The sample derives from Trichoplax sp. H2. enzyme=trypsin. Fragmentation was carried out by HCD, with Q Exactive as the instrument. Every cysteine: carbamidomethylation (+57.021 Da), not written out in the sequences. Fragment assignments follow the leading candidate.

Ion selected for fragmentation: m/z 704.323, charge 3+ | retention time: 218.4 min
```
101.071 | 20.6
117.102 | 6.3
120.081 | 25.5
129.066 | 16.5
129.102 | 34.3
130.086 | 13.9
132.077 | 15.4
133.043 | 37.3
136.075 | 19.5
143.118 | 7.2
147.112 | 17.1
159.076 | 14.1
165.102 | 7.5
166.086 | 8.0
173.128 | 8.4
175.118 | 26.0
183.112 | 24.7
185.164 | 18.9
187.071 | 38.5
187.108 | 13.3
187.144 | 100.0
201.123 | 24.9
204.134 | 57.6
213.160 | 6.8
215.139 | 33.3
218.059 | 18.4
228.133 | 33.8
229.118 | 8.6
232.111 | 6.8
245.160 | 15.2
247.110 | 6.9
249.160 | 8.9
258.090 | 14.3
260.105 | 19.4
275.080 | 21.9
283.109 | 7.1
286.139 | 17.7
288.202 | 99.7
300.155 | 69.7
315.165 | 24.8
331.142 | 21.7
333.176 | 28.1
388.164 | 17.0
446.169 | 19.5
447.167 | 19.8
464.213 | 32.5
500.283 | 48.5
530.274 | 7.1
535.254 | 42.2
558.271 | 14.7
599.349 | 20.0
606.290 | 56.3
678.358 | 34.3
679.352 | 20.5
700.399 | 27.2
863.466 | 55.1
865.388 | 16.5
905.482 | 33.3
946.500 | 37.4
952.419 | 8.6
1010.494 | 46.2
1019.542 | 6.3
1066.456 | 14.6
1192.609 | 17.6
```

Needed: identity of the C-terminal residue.
K = lysine.

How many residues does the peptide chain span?
It has 21 residues.

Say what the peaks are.
147.112 is y1 +K, 204.134 is y2 +G, 333.176 is y3 +E, 464.213 is y4 +M, 535.254 is y5 +A, 606.290 is y6 +A, 865.388 is y8 +CV, 952.419 is y9 +S, 1066.456 is y10 +N, 129.066 is b2 +GA, 228.133 is b3 +V, 388.164 is b4 +C, 558.271 is b6 +GI, 129.102 is y1-H2O, 130.086 is y1-NH3, 187.108 is y2-NH3, 315.165 is y3-H2O, 101.071 is a2, 530.274 is a6, 286.139 is int GID, 331.142 is int AVC, 446.169 is int CGID, 133.043 is Imm-C(cam)

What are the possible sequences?
GAVCGIDLGTTNSCVAAMEGK
Certainty: 0.99
Probable second peptide in the scan: GELVM(ox)YTVPDLR/2 at m/z 704.86, with 175.118 is y1, 187.071 is b2, 288.202 is y2, 300.155 is b3, 500.283 is y4, 599.349 is y5, 700.399 is y6, 863.466 is y7, 1010.494 is y8